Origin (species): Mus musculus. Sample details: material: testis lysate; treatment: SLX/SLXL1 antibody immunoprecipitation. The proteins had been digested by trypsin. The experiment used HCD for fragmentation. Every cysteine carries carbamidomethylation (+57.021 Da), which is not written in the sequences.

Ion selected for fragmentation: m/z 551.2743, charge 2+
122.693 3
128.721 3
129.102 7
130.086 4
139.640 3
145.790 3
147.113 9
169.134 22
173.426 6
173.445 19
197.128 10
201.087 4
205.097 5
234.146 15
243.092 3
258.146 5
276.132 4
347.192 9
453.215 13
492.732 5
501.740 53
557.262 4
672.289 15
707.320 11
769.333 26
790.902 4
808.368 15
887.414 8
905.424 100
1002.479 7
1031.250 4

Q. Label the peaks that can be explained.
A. y1 +K (147.113), y2 +S (234.146), y6 (707.320), y7 +T (808.368), y8 +P (905.424), y8(2+) (453.215), y9 +P (1002.479), y9(2+) (501.740), b2 +VP (197.128), y1-H2O (129.102), y1-NH3 (130.086), y8-H2O (887.414), y9-H2O(2+) (492.732), a2 (169.134)

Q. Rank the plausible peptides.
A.
* VPPTTQEDSK, 0.99

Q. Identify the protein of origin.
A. Protein chibby homolog 2 (Cby2, Q32MG2), residues 310 to 319.